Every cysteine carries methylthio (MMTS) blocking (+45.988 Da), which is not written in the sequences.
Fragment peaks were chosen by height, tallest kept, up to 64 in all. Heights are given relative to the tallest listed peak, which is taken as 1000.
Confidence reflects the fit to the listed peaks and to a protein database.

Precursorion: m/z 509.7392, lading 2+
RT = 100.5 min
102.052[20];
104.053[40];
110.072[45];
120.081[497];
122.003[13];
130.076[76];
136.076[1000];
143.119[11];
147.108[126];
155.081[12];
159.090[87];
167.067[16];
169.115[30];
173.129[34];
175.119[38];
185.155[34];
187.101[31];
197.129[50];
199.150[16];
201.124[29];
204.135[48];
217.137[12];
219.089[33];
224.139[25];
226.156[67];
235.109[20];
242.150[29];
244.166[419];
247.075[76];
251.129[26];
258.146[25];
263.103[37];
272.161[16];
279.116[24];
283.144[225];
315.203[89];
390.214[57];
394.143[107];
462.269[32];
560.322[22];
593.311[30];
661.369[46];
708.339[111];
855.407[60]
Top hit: YFDMFAPK (confidence 0.99)
Modified residues: none
Theoretical neutral mass: 1017.4630 Da
Precursor mass error: +0.8 ppm
Matched intensity: 74%
Cleavages seen: 6 of 7
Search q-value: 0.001
Neutral mass: 1017.464 Da
Residues whose order the peaks leave open: P7-K8
Peak annotations: 136.076 [imm Y]; 120.081 [imm F]; 244.166 [y2+]; 283.144 [a2+]; 708.339 [y6+]; 394.143 [FDM internal]; 315.203 [y3+]; 247.075 [DM internal]; 226.156 [y2-H2O+]; 855.407 [y7+]; 104.053 [imm M]; 263.103 [FD internal]; 462.269 [y4+]; 593.311 [y5+]; 279.116 [MF internal]; 235.109 [FD-CO internal]

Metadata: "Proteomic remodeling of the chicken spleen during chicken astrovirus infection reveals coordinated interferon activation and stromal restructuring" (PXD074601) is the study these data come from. Sample species: Gallus gallus. Experimental condition: strain: specific-pathogen-free White Leghorn; material: spleen; time: 4 days post-infection. Proteins were digested with trypsin. These spectra were measured on Q Exactive.